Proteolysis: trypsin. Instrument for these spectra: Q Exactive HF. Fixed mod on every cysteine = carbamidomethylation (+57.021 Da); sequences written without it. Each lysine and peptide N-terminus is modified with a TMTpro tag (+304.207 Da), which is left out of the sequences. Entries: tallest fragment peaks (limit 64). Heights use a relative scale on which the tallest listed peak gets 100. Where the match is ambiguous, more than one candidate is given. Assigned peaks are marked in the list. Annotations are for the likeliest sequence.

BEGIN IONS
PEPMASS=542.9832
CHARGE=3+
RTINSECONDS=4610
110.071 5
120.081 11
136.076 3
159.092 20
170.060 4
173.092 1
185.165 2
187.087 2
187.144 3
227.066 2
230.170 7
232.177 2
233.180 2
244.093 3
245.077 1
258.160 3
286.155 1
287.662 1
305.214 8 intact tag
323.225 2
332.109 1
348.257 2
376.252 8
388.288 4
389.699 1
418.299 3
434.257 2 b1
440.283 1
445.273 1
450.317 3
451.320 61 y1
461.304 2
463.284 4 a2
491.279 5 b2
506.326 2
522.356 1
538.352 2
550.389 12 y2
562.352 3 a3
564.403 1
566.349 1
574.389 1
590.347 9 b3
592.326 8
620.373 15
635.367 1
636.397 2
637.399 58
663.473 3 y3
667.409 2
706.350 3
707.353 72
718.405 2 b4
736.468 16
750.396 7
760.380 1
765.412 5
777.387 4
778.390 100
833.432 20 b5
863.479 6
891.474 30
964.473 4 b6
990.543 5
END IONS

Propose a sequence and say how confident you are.
EGVQDMLVK
Confidence: 99%
Runners-up: none in contention

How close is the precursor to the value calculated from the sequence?
Computed m/z 542.9842, giving -1.8 ppm error.

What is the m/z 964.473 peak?
m/z 964.473 is identified as b6, representing the first 6 residues (EGVQDM), charge 1+.

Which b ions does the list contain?
b1, b2, b3, b4, b5 and b6.